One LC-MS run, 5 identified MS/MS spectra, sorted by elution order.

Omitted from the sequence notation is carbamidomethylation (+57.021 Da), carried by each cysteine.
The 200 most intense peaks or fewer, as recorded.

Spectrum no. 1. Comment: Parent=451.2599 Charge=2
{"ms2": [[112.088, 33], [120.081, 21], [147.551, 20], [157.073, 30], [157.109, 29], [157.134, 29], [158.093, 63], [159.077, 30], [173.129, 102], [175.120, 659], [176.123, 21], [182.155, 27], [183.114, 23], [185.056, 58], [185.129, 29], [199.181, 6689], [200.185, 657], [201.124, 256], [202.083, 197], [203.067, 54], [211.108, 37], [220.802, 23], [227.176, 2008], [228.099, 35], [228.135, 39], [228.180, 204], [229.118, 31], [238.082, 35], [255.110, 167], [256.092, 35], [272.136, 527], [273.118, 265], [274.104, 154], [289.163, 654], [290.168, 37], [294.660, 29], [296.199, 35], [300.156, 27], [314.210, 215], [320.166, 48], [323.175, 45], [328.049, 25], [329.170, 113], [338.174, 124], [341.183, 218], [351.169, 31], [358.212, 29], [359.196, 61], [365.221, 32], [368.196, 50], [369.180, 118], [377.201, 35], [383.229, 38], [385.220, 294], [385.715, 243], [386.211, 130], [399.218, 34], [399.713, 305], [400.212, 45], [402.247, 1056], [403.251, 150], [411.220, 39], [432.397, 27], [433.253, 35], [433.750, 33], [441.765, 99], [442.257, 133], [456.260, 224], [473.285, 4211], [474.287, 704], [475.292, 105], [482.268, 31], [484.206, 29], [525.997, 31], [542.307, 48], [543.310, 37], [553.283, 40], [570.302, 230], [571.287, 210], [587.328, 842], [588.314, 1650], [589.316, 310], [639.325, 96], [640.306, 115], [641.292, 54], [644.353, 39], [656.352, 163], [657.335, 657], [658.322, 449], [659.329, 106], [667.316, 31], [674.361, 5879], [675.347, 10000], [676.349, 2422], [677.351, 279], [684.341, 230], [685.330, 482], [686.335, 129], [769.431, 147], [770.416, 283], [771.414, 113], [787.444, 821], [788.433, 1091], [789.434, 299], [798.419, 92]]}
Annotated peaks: 675.347 is y6+ | 199.181 is a2+ | 473.285 is y4+ | 676.349 is y6+ isotope | 227.176 is b2+ | 588.314 is y5+ | 788.433 is y7+ | 402.247 is y3+ | 474.287 is y4+ isotope | 175.120 is y1+ | 657.335 is y6-H2O+ | 200.185 is a2+ isotope | 289.163 is y2+ | 272.136 is y2-NH3+ | 658.322 is y6-NH3+ | 589.316 is y5+ isotope | 789.434 is y7+ isotope | 385.220 is y3-NH3+ | 770.416 is y7-H2O+ | 677.351 is y6+ 2nd isotope | 201.124 is int. LS | 385.715 is y7-H2O++ | 456.260 is y4-NH3+ | 314.210 is b3+ | 571.287 is y5-NH3+ | 228.180 is b2+ isotope | 274.104 is int. SN(+0.98)A | 403.251 is y3+ isotope | 442.257 is p-H2O++ | 338.174 is y6++ | 329.170 is y6-H2O++ | 771.414 is y7-H2O+ isotope | 659.329 is y6-NH3+ isotope | 475.292 is y4+ 2nd isotope | 173.129 is int. LS-CO | 158.093 is y1-NH3+ | 185.056 is int. SN(+0.98)-H2O | 203.067 is int. SN(+0.98) | 228.135 is int. IN | 411.220 is b4-H2O+ | 290.168 is y2+ isotope | 296.199 is b3-H2O+ | 256.092 is int. SN(+0.98)A-H2O | 112.088 is imm(R-NH3) | 482.268 is b5-H2O+ | 185.129 is int. AI | 294.660 is y5++ | 157.109 is y1-H2O+ | 157.134 is int. AI-CO | 300.156 is int. N(+0.98)AI | 183.114 is int. LS-H2O | 176.123 is y1+ isotope
Top candidate: LLSN(+0.98)AINR
Match probability: 99%
Precursor error: +2.6 ppm
Backbone bonds with an ion: 7 of 7
Protein match: E3 ubiquitin-protein ligase SMURF2 (SMURF2, Q9HAU4)
Precursor neutral mass: 900.505 Da

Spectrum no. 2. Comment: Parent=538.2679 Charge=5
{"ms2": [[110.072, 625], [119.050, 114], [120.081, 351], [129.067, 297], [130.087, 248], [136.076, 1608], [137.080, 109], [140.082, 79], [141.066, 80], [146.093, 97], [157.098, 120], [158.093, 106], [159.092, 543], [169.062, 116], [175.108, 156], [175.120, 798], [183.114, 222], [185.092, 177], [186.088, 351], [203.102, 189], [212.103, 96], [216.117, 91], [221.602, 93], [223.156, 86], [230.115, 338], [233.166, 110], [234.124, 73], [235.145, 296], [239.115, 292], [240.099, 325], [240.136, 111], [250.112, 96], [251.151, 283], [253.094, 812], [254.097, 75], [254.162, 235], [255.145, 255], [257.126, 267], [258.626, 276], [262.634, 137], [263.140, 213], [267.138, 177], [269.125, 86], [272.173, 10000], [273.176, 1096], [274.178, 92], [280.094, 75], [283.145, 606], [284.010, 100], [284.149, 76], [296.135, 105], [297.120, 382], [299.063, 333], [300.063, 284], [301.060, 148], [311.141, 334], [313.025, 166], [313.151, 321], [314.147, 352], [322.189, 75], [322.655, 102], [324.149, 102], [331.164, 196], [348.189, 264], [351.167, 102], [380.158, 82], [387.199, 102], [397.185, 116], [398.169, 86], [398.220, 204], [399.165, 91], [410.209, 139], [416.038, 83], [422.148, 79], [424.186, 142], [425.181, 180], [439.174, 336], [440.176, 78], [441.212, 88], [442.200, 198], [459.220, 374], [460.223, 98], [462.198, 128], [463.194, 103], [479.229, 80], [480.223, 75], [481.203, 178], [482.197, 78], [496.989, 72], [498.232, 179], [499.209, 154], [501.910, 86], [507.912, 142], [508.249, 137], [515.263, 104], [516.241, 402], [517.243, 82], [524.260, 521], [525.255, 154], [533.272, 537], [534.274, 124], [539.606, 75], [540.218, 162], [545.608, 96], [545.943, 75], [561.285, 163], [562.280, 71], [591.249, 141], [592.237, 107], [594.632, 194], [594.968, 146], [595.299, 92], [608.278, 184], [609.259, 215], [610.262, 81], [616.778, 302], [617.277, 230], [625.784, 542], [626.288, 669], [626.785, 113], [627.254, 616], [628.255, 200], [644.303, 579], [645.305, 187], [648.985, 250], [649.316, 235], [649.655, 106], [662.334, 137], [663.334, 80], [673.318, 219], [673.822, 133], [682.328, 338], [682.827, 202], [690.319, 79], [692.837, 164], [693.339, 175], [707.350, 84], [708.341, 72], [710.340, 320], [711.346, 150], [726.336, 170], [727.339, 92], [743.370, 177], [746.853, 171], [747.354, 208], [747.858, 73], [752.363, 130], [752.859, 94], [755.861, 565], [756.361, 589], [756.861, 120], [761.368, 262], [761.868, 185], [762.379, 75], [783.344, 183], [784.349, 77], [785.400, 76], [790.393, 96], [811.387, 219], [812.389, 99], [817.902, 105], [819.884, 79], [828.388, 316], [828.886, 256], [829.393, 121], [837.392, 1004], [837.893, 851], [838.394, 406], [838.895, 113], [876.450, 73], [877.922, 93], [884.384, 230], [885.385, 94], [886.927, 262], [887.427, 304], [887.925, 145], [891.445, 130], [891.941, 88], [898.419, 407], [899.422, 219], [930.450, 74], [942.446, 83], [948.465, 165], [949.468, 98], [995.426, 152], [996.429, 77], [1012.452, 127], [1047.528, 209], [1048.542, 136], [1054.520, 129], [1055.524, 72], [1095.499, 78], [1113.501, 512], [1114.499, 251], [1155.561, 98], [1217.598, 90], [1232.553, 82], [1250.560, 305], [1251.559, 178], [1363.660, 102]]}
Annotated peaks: 272.173 is y2+ | 136.076 is imm(Y) | 273.176 is y2+ isotope | 253.094 is int. HD | 175.120 is y1+ | 626.288 is b6-H2O+ | 110.072 is imm(H) | 283.145 is int. YF-CO | 644.303 is b6+ | 159.092 is imm(W) | 524.260 is y4+ | 898.419 is y7+ | 516.241 is b5+ | 459.220 is b4+ | 314.147 is int. QQG | 186.088 is int. QG | 120.081 is imm(F) | 230.115 is int. TQ | 439.174 is int. WHD | 311.141 is int. YF | 313.151 is b3-H2O+ | 710.340 is y5+ | 235.145 is int. VY-CO | 239.115 is int. HT | 251.151 is int. LH | 257.126 is int. QQ | 761.368 is y13++ | 255.145 is y2-NH3+ | 648.985 is y16+++ | 649.316 is y16+++ isotope | 254.162 is y2-H2O+ | 811.387 is y6+ | 899.422 is y7+ isotope | 263.140 is int. VY | 398.220 is int. FLH | 442.200 is b4-NH3+ | 331.164 is b3+ | 594.632 is y15+++ | 203.102 is b2+ | 645.305 is b6+ isotope | 761.868 is y13++ isotope | 498.232 is b5-H2O+ | 743.370 is b7+ | 185.092 is b2-H2O+ | 693.339 is y12++ isotope | 692.837 is y12++ | 561.285 is int. YFLH | 175.108 is a2+ | 711.346 is y5+ isotope | 594.968 is y15+++ isotope | 507.912 is y13+++ | 410.209 is int. VYF | 262.634 is y4++ | 508.249 is y13+++ isotope | 752.363 is y13-H2O++ | 891.445 is y15++ | 1054.520 is y9+ | 157.098 is int. GV | 137.080 is imm(Y) isotope | 158.093 is y1-NH3+ | 649.655 is y16+++ 2nd isotope | 817.902 is y14++ | 387.199 is y3+ | 324.149 is int. WH | 812.389 is y6+ isotope | 460.223 is b4+ isotope | 1155.561 is y10+ | 545.608 is y14+++ | 212.103 is int. TQ-H2O | 752.859 is y13-H2O++ isotope | 595.299 is y15+++ 2nd isotope | 274.178 is y2+ 2nd isotope | 441.212 is b4-H2O+ | 891.941 is y15++ isotope | 223.156 is int. LH-CO | 517.243 is b5+ isotope | 440.176 is int. WHD isotope | 284.149 is int. YF-CO isotope | 545.943 is y14+++ isotope | 254.097 is int. HD isotope | 930.450 is b17-NH3++ | 1055.524 is y9+ isotope
Top candidate: TTQQGQVYFLHTQTGVSTWHDPR
Match probability: 99%
Precursor error: +5.3 ppm
Backbone bonds with an ion: 19 of 22
Protein match: E3 ubiquitin-protein ligase SMURF2 (SMURF2, Q9HAU4)
Precursor neutral mass: 2686.303 Da

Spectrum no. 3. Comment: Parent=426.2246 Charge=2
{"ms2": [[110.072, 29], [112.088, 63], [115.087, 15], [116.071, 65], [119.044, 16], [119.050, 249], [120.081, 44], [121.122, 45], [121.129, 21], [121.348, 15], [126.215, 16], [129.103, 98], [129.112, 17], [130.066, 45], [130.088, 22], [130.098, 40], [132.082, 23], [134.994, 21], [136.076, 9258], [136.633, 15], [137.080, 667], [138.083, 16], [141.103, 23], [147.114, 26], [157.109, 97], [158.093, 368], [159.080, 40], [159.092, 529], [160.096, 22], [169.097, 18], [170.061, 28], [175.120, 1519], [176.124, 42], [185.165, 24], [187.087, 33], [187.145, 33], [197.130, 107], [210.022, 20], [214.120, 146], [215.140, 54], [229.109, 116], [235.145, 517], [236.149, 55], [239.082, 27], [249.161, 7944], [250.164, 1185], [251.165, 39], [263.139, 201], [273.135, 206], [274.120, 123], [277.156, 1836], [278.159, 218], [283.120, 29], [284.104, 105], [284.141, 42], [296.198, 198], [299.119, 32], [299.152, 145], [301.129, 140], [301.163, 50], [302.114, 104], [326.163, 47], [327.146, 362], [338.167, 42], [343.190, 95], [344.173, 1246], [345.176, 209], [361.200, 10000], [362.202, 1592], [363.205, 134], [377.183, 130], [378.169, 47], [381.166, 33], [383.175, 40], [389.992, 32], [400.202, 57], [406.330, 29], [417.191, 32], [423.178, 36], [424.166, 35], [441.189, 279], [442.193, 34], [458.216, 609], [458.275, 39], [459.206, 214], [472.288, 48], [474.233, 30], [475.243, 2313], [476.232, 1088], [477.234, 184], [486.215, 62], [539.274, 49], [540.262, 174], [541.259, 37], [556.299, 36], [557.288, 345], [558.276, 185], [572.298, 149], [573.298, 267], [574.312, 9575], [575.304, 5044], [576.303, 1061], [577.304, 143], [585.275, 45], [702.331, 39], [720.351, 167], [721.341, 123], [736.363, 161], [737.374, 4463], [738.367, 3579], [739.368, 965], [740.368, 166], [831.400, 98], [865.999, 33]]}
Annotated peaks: 361.200 is y2+ | 136.076 is imm(Y) | 249.161 is a2+ | 575.304 is y4+ | 738.367 is y5+ | 277.156 is b2+ | 362.202 is y2+ isotope | 175.120 is y1+ | 344.173 is y2-NH3+ | 250.164 is a2+ isotope | 476.232 is y3+ | 576.303 is y4+ isotope | 739.368 is y5+ isotope | 137.080 is imm(Y) isotope | 458.216 is y3-H2O+ | 159.092 is imm(W) | 235.145 is int. YV-CO | 158.093 is y1-NH3+ | 557.288 is y4-H2O+ | 278.159 is b2+ isotope | 459.206 is y3-NH3+ | 345.176 is y2-NH3+ isotope | 263.139 is int. YV | 558.276 is y4-NH3+ | 477.234 is y3+ isotope | 740.368 is y5+ 2nd isotope | 577.304 is y4+ 2nd isotope | 363.205 is y2+ 2nd isotope | 274.120 is int. N(+0.98)W-CO | 721.341 is y5-NH3+ | 302.114 is int. N(+0.98)W | 157.109 is y1-H2O+ | 343.190 is y2-H2O+ | 112.088 is imm(R-NH3) | 236.149 is int. YV-CO isotope | 378.169 is int. YVN(+0.98) | 176.124 is y1+ isotope | 251.165 is a2+ 2nd isotope | 474.233 is b4-NH3+ | 160.096 is imm(W) isotope | 138.083 is imm(Y) 2nd isotope
Top candidate: LYVN(+0.98)WR
Match probability: 99%
Precursor error: +1.1 ppm
Backbone bonds with an ion: 5 of 5
Precursor neutral mass: 850.435 Da

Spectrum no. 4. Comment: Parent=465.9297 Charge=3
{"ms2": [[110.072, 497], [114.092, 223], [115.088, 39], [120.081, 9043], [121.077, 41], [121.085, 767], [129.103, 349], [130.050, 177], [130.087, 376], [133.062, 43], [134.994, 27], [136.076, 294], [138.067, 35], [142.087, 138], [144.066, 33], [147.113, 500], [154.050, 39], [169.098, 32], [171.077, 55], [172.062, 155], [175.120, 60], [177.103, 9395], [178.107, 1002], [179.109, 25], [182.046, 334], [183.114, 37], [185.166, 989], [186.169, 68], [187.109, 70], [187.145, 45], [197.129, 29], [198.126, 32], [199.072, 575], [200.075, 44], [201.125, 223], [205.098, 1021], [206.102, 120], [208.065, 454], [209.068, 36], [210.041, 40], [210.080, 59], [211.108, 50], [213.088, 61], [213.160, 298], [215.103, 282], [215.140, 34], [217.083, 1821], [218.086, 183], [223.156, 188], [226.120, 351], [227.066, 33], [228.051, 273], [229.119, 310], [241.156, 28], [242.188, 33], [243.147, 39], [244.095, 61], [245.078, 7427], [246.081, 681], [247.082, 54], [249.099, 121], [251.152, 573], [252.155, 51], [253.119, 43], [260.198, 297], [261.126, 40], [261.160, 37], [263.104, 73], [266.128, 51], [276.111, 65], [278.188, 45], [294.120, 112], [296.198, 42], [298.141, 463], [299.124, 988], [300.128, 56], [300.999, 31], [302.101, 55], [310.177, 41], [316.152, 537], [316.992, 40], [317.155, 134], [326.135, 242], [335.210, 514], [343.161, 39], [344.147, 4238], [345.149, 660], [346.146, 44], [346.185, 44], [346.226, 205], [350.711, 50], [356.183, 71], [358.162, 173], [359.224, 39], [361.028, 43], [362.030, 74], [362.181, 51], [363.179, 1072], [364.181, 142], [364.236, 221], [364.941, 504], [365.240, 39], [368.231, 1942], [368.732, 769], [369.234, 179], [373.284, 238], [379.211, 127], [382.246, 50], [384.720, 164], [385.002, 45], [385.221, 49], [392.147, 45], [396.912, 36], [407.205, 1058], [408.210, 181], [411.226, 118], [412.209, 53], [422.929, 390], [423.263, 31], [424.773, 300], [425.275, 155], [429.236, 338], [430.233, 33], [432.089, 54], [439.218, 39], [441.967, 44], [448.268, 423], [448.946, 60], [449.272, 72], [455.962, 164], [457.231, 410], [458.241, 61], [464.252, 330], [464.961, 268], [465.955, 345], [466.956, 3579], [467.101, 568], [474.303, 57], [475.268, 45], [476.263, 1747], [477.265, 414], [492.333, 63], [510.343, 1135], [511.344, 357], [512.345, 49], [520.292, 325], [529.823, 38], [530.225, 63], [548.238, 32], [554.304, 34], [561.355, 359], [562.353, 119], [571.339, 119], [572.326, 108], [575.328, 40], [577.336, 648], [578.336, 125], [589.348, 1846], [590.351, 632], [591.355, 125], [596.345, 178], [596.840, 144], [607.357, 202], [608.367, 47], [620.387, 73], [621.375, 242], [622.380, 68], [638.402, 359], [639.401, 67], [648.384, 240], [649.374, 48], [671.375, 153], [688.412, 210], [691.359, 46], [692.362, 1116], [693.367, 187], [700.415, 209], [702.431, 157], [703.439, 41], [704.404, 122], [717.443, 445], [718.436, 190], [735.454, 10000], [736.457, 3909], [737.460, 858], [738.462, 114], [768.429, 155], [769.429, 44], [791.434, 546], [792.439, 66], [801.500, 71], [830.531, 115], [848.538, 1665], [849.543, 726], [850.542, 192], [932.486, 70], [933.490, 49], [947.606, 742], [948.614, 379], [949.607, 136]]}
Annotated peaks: 735.454 is y6+ | 177.103 is a2+ | 120.081 is imm(F) | 245.078 is int. N(+0.98)E | 344.147 is int. N(+0.98)EV | 736.457 is y6+ isotope | 368.231 is y6++ | 589.348 is int. PQHLL | 217.083 is int. N(+0.98)E-CO | 476.263 is int. IPQH | 848.538 is y7+ | 510.343 is y4+ | 363.179 is int. PQH | 205.098 is b2+ | 178.107 is a2+ isotope | 185.166 is int. VI-CO | 737.460 is y6+ 2nd isotope | 368.732 is y6++ isotope | 121.085 is imm(F) isotope | 947.606 is y8+ | 849.543 is y7+ isotope | 246.081 is int. N(+0.98)E isotope | 345.149 is int. N(+0.98)EV isotope | 590.351 is int. PQHLL isotope | 251.152 is int. HL | 147.113 is y1+ | 110.072 is imm(H) | 477.265 is int. IPQH isotope | 457.231 is int. N(+0.98)EVI | 948.614 is y8+ isotope | 130.087 is y1-NH3+ | 638.402 is y5+ | 511.344 is y4+ isotope | 226.120 is int. PQ | 129.103 is y1-H2O+ | 229.119 is int. EV | 424.773 is y7++ | 213.160 is int. VI | 260.198 is y2+ | 326.135 is int. N(+0.98)EV-H2O | 621.375 is y5-NH3+ | 373.284 is y3+ | 201.125 is int. EV-CO | 364.236 is int. HLL | 850.542 is y7+ 2nd isotope | 223.156 is int. HL-CO | 218.086 is int. N(+0.98)E-CO isotope | 369.234 is y6++ 2nd isotope | 596.345 is y10++ | 425.275 is y7++ isotope | 364.181 is int. PQH isotope | 379.211 is int. QHL | 591.355 is int. PQHLL 2nd isotope | 206.102 is b2+ isotope | 738.462 is y6+ 3rd isotope | 263.104 is int. FN(+0.98) | 622.380 is y5-NH3+ isotope | 186.169 is int. VI-CO isotope | 639.401 is y5+ isotope | 492.333 is y4-H2O+ | 530.225 is b5-H2O+ | 474.303 is y8++ | 247.082 is int. N(+0.98)E 2nd isotope | 252.155 is int. HL isotope | 266.128 is int. QH | 211.108 is int. EV-H2O | 512.345 is y4+ 2nd isotope | 392.147 is int. FN(+0.98)E | 187.145 is y3++ | 365.240 is int. HLL isotope | 529.823 is y9-H2O++ | 227.066 is int. N(+0.98)E-H2O | 242.188 is y2-H2O+ | 548.238 is b5+ | 198.126 is int. PQ-CO | 179.109 is a2+ 2nd isotope
Top candidate: GFN(+0.98)EVIPQHLLK
Match probability: 99%
Precursor error: +8.2 ppm
Backbone bonds with an ion: 9 of 11
Protein match: E3 ubiquitin-protein ligase SMURF2 (SMURF2, Q9HAU4)
Precursor neutral mass: 1394.767 Da

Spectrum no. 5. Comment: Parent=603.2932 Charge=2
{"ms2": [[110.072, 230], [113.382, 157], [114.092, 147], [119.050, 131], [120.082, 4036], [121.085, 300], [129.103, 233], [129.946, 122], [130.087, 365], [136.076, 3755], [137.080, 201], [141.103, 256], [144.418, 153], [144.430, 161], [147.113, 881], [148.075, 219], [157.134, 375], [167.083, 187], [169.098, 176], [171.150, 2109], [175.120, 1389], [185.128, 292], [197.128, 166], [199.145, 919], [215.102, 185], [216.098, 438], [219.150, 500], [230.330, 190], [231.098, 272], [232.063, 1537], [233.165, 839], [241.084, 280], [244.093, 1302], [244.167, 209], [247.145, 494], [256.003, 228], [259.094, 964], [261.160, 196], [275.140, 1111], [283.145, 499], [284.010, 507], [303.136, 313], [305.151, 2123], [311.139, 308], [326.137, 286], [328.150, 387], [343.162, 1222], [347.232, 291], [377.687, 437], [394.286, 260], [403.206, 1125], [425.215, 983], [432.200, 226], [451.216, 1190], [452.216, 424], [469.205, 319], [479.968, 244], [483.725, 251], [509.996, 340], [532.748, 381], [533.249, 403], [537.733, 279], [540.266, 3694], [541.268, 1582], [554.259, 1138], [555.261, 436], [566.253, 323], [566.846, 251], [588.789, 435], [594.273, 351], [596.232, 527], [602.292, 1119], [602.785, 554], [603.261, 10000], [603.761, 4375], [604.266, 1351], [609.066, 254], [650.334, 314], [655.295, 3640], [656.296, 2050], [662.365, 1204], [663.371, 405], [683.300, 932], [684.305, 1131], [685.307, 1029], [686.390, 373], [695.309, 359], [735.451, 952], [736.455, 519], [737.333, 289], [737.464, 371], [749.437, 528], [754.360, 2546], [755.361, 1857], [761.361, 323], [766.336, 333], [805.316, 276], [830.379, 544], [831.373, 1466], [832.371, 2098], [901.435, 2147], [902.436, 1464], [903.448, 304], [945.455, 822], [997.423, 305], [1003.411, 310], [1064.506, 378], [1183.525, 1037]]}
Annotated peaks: 120.082 is imm(F) | 136.076 is imm(Y) | 540.266 is y4+ | 655.295 is y5+ | 754.360 is y6+ | 901.435 is y7+ | 305.151 is b2+ | 656.296 is y5+ isotope | 755.361 is y6+ isotope | 541.268 is y4+ isotope | 902.436 is y7+ isotope | 175.120 is y1+ | 451.216 is y7++ | 403.206 is y3+ | 219.150 is int. FV-CO | 283.145 is int. YF-CO | 247.145 is int. FV | 377.687 is y6++ | 533.249 is y8++ isotope | 328.150 is y5++ | 532.748 is y8++ | 1064.506 is y8+ | 311.139 is int. YF | 121.085 is imm(F) isotope | 737.333 is y6-NH3+ | 110.072 is imm(H) | 137.080 is imm(Y) isotope | 215.102 is int. VD | 114.092 is a1+
Top candidate: (+42.01)-VYFVDHNNR
Match probability: 99%
Precursor error: +7.7 ppm
Backbone bonds with an ion: 7 of 8
Protein match: E3 ubiquitin-protein ligase SMURF2 (SMURF2, Q9HAU4)
Precursor neutral mass: 1204.572 Da

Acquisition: Sample source (organism): Homo sapiens. Digested with trypsin. MS/MS fragmentation: HCD.